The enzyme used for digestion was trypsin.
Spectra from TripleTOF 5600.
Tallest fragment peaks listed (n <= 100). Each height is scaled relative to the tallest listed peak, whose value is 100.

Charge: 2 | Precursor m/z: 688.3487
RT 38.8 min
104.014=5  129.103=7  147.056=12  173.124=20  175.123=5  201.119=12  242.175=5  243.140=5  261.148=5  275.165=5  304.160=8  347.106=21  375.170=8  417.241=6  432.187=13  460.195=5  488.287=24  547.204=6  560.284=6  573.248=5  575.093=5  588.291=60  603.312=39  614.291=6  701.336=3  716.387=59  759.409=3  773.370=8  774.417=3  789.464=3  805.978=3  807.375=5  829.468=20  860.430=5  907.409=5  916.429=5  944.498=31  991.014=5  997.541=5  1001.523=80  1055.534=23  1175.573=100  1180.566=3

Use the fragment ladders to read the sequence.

With m/z 688.3487 and charge 2+, the precursor has a neutral mass of 1374.683 Da.

y ions read from the C-terminal end; the starting point is water plus a proton (19.018):
y2 304.160: +285.142 = a gap that fits E + R, or V + W (order open)
y3 417.241: +113.081 = L/I
y4 488.287: +71.046 = A
y5 603.312: +115.025 = D
y6 716.387: +113.075 = L/I
y7 829.468: +113.081 = L/I
y8 944.498: +115.030 = D
y9 1001.523: +57.025 = G
y10 1175.573: +174.050 = C(+71.04)
From: last y ion; to: whole peptide (MH+); difference: 200.12 = a gap that fits L/I + S, or T + V (order open)

From the N-terminus, the b series, with one proton (1.007) as its origin:
b 375.170: +374.163 = an unassigned stretch
b 432.187: +57.017 = G

The steps fix <gap 200.12>C[Propionamide]GDLLDAL<gap 285.142>, where a mass stands for residues that they leave open. Any L could be I.

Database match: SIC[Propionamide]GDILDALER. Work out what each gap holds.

200.12 Da is SI, whose residues add up to 200.116.
285.142 Da is ER, whose residues add up to 285.144.
Peptide mass: 1374.681 Da (calculated).

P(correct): 99%
Ions assigned: y2 304.160 | b3 375.170 | y3 417.241 | b4 432.187 | y4 488.287 | y10²⁺ 588.291 | y5 603.312 | y6 716.387 | y7 829.468 | y8 944.498 | y9 1001.523 | y10 1175.573